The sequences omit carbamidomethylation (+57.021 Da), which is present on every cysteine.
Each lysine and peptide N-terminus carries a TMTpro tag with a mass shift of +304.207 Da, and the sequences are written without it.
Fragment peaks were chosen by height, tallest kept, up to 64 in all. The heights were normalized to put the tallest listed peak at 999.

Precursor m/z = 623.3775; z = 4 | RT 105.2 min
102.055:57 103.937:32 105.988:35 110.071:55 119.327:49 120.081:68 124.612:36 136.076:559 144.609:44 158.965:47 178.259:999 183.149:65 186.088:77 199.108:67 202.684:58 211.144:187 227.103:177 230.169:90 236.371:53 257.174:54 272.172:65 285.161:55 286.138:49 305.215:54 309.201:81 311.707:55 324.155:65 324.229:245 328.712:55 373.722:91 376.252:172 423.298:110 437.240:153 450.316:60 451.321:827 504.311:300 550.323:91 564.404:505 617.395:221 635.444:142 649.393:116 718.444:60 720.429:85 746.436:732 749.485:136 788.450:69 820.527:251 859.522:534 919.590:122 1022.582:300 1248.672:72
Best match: AQLELYPEPLLVANAIK, probability 99%
Modified residues: only the fixed ones
Formula: C104[13C]14H194N22[15N]4O31
Calculated monoisotopic mass: 2489.4754 Da
Error: +2.2 ppm
Matched intensity: 74%
Bond coverage: 13 of 16
Ion assignments:
  451.321 y1
  746.436 b4
  136.076 Imm-Y
  859.522 b5
  564.404 y2
  1022.582 b6
  504.311 b2
  820.527 y5
  324.229 internal PLL
  617.395 b3
  211.144 internal PL
  227.103 internal PE
  376.252 b1
  437.240 internal PEPL
  635.444 y3
  749.485 y4
  919.590 y6
  649.393 internal PEPLLV
  423.298 internal PLLV
  550.323 internal PEPLL
  186.088 internal AN
  1248.672 b8
  199.108 internal PE-CO
  183.149 internal PL-CO
  324.155 internal PEP
  718.444 a4
  102.055 Imm-E
  305.215 tag ion

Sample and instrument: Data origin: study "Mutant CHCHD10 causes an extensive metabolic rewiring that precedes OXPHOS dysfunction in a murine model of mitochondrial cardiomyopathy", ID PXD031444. The biological source of the sample is Mus musculus. Recorded for this sample: material: heart. Digestion was done with trypsin. MS instrument: Orbitrap Fusion Lumos | fragmentation: HCD.